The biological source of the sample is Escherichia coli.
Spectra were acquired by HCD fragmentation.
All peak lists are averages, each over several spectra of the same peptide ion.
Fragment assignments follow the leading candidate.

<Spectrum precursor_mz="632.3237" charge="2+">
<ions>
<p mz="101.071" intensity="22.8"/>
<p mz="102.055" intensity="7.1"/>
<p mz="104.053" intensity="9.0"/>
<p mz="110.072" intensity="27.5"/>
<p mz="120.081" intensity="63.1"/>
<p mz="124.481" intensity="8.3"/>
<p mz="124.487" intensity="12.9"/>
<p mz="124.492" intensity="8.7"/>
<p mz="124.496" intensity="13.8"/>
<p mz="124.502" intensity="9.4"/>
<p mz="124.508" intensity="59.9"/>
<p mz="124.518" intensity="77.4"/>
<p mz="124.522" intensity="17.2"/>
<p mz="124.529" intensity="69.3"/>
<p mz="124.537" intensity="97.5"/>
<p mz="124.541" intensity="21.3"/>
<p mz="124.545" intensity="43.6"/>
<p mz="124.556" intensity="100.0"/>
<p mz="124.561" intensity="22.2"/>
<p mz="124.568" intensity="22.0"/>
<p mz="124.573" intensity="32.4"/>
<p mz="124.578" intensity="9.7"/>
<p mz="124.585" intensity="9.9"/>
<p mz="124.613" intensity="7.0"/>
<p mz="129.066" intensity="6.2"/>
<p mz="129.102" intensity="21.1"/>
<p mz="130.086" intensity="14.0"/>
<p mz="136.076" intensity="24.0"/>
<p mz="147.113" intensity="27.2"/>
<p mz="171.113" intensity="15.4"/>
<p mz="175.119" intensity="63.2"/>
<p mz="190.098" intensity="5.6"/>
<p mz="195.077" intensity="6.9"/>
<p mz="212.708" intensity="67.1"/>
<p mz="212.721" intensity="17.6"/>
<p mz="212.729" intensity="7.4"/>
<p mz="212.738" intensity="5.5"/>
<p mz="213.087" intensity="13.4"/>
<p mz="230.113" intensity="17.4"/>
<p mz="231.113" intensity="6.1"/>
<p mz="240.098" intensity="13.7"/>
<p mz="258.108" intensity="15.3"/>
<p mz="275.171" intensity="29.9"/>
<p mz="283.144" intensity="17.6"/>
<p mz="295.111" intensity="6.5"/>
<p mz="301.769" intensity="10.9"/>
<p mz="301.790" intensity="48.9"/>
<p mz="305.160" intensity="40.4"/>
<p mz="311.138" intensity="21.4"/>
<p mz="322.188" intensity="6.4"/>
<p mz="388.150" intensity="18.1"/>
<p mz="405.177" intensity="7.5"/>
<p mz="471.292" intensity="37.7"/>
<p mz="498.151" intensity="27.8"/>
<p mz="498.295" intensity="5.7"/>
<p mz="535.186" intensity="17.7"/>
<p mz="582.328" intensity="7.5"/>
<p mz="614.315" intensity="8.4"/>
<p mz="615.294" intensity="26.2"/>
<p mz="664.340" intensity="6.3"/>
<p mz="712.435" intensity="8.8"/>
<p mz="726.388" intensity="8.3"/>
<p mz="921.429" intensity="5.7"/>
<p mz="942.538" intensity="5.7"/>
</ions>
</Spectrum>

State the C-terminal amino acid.
Residue: lysine (K).

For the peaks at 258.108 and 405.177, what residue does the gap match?
Observed 147.069, residue mass 147.068, matched to phenylalanine (F).

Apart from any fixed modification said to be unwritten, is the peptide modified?
Yes, this peptide has oxidation on M4.

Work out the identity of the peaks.
147.113 [y1 +K]; 275.171 [y3 +GA]; 471.292 [y5 +PV]; 712.435 [y7 +IQ]; 258.108 [b2 +QE]; 405.177 [b3 +F]; 129.102 [y1-H2O]; 130.086 [y1-NH3]; 582.328 [y6-NH3]; 942.538 [y9-CH4SO]; 240.098 [b2-H2O]; 388.150 [b3-NH3]; 535.186 [b4-NH3]; 101.071 [a1]; 230.113 [a2]; 102.055 [immonium E]; 104.053 [immonium M]; 120.081 [immonium F]; 231.113 [a2 M+1]

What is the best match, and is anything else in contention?
1) QEFM[Oxidation]IQPVGAK (prob. 0.99)

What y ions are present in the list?
y1, y3, y5 and y7.

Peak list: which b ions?
b2 and b3.

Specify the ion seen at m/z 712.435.
The ion y7 accounts for m/z 712.435: the last 7 residues (IQPVGAK), charge 1+.

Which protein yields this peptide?
Enolase (eno, P0A6P9), residues 167 to 177.